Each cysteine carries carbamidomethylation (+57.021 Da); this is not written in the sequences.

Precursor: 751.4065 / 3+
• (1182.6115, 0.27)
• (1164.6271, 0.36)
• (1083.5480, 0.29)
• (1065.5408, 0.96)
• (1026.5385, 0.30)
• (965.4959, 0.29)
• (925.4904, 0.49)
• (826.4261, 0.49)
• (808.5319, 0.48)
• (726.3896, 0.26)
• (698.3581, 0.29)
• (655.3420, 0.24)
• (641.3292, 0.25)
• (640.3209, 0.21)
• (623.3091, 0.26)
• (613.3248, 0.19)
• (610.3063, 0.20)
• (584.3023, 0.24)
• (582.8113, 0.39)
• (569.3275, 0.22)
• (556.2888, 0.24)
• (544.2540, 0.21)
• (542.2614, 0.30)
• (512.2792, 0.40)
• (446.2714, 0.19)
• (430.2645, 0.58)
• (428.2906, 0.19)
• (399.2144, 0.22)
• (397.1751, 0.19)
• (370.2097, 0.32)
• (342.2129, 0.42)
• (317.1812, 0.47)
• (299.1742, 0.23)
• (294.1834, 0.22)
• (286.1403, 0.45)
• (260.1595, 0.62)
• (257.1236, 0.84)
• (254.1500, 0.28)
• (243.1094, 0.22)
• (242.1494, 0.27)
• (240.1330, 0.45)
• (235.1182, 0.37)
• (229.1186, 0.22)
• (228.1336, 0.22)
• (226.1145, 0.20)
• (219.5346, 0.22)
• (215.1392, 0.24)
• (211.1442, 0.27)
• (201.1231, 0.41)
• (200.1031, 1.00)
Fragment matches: 260.1595 y2+ +LQ, 317.1812 y3+ +G, 430.2645 y4+ +L, 200.1031 b2+ +AQ, 257.1236 b3+ +G, 370.2097 b4+ +I, 512.2792 b6+ +AA, 698.3581 b7+ +W, 826.4261 b8+ +Q, 925.4904 b9+ +V, 1083.5480 b11+ +GT, 1182.6115 b12+ +V, 242.1494 y2-H2O+, 965.4959 b10-NH3+, 1065.5408 b11-H2O+, 1164.6271 b12-H2O+, 342.2129 a4+, 201.1231 int. TV, 228.1336 int. QV, 229.1186 int. EV, 243.1094 int. GQG, 286.1403 int. GEV
Proposed peptide: AQGIAAWQVGTVVAGQGEVLGLQ
Match probability: 99%
Next best: none
Formula: C100H162N28O31 | Mass error: +0.7 ppm | Explained intensity: 58% | Bonds covered: 12 of 22 | From protein: Phosphoribosylformylglycinamidine cyclo-ligase (purM, B1XNH7) | Residues: 319-341 | Precursor neutral mass: 2251.198 Da | Residues whose order the peaks leave open: A1-Q2, G10-T11, V13-V19, L22-Q23

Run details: Species listed for the study: Synechococcus sp. and Picosynechococcus sp. PCC 7002. Sample conditions: strain: PCC 7002; material: cells; medium: A+ medium, 37 °C, continuous light; treatment: biotin-phenol 2.5 mM 30 min then H2O2 10 mM 1 min (APEX2 labelling); extract: streptavidin enrichment of biotinylated proteins, on-bead trypsin digest. Proteolysis: trypsin. Acquired on Q Exactive HF-X. Fragment peaks have been charge-reduced to 1+ wherever their charge could be determined.